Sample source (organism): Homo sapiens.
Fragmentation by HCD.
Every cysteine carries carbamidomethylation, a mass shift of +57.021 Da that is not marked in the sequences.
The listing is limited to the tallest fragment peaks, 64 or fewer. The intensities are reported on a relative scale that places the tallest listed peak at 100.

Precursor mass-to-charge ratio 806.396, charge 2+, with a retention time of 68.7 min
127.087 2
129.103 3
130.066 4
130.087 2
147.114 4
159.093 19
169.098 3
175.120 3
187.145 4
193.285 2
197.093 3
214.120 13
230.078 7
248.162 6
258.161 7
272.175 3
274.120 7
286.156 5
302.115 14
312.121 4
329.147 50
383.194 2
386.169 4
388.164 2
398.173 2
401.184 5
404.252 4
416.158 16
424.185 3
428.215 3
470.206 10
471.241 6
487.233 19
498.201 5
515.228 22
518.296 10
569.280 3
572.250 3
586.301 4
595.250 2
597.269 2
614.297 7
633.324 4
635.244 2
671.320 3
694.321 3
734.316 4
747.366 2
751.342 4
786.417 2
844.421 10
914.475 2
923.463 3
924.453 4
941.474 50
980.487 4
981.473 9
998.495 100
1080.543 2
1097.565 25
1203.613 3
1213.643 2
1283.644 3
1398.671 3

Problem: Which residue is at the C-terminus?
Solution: Lysine, written K.

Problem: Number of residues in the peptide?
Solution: 15 residues in total.

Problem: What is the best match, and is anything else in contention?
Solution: VNDWVGPPNDNGVTK
Match confidence: confident

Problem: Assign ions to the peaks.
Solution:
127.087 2 ?
129.103 3 y1-H2O
130.066 4 ?
130.087 2 y1-NH3
147.114 4 y1
159.093 19 immonium W
169.098 3 ?
175.120 3 ?
187.145 4 ?
193.285 2 ?
197.093 3 b2-NH3
214.120 13 b2
230.078 7 int ND
248.162 6 y2
258.161 7 int WV-CO
272.175 3 ?
274.120 7 int DW-CO
286.156 5 int WV
302.115 14 int DW
312.121 4 b3-NH3
329.147 50 b3
383.194 2 ?
386.169 4 int DNGV
388.164 2 ?
398.173 2 ?
401.184 5 int DWV
404.252 4 y4
416.158 16 int NDW
424.185 3 int PPND
428.215 3 ?
470.206 10 ?
471.241 6 y9^2+
487.233 19 a4
498.201 5 b4-NH3
515.228 22 b4
518.296 10 y5
569.280 3 ?
572.250 3 ?
586.301 4 a5
595.250 2 int PPNDNG
597.269 2 b5-NH3
614.297 7 b5
633.324 4 y6
635.244 2 ?
671.320 3 b6
694.321 3 ?
734.316 4 ?
747.366 2 y7
751.342 4 b7-NH3
786.417 2 ?
844.421 10 y8
914.475 2 ?
923.463 3 y9-H2O
924.453 4 y9-NH3
941.474 50 y9
980.487 4 y10-H2O
981.473 9 y10-NH3
998.495 100 y10
1080.543 2 y11-NH3
1097.565 25 y11
1203.613 3 ?
1213.643 2 ?
1283.644 3 y12
1398.671 3 y13

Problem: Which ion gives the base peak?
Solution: The peak at m/z 998.495 is assigned to y10, which represents the last 10 residues (GPPNDNGVTK), charge 1+.

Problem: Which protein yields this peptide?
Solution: Alpha-amylase 1A (AMY1A, P0DUB6), residues 369 to 383; number of other genes with the same peptide: 2.

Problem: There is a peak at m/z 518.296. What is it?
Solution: m/z 518.296, ion y5, the last 5 residues (NGVTK), charge 1+.